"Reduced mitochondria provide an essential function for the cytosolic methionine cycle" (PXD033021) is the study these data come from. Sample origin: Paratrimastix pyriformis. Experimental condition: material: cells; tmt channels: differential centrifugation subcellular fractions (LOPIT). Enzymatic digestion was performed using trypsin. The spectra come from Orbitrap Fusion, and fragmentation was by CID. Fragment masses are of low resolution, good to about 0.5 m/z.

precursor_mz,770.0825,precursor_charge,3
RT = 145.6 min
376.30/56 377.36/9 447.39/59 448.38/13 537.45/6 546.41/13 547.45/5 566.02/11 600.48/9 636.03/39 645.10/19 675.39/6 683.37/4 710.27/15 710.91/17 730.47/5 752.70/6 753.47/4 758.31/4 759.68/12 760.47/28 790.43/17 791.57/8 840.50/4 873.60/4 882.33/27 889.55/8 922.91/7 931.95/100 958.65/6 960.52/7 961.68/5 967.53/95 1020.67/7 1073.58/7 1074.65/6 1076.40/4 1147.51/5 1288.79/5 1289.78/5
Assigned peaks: 931.95: b17++, 447.39: y2+, 376.30: y1+, 636.03: b12-H2O++, 882.33: b16++, 645.10: b12++, 790.43: y5+, 710.27: b13++, 448.38: y2+ isotope, 546.41: y3+, 759.68: b14++, 566.02: b10++, 600.48: b11-H2O++, 377.36: y1+ isotope, 791.57: y5+ isotope, 889.55: y6+, 960.52: b8+, 1020.67: y7+, 1288.79: b12+, 961.68: b8+ isotope, 547.45: y3+ isotope, 730.47: b6+, 1289.78: b12+ isotope
Call: [+229.1629]-AAMGGLTELGSAMVDEVAK[+229.1629] [99%]
Modifications: a TMT 6/10/11-plex tag on the N-terminus and a TMT 6/10/11-plex tag on K19
Molecular formula: C93[13C]8H172N22[15N]2O32S2
Mass error: +1.6 ppm
Share of listed intensity explained: 68%
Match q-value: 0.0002
Species: Paratrimastix pyriformis